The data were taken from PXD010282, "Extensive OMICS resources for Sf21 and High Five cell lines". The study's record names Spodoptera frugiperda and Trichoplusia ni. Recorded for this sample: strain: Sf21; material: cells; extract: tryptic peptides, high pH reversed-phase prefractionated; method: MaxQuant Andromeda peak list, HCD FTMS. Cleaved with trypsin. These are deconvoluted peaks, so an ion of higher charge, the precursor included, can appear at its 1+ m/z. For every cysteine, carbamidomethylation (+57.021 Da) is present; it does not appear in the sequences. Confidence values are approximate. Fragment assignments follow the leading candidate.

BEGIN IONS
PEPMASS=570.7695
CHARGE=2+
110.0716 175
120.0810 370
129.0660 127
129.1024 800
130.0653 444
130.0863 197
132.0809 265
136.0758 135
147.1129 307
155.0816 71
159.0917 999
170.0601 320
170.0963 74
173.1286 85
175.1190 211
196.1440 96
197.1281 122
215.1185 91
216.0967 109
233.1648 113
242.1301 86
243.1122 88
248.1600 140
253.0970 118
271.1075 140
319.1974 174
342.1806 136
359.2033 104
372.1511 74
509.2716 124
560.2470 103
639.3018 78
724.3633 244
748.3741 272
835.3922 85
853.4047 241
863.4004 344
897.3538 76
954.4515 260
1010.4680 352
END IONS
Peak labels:
- y(1) +K, 147.1129
- y(2) +T, 248.1600
- y(3) +A, 319.1974
- y(4) +W[Trp->Kynurenin], 509.2716
- y(6) +SQ, 724.3633
- y(7) +E, 853.4047
- y(8) +T, 954.4515
- y(1)-H2O, 129.1024
- y(1)-NH3, 130.0863
- y(7)-H2O, 835.3922
- imm. W, 159.0917
Candidates, best first:
1) WTESQW[Trp->Kynurenin]ATK (90%)
Chemical formula: C51H73N13O17
Theoretical neutral mass: 1139.5247 Da
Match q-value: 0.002
Neutral mass: 1139.524 Da
Order not fixed by the main ion series: S4-Q5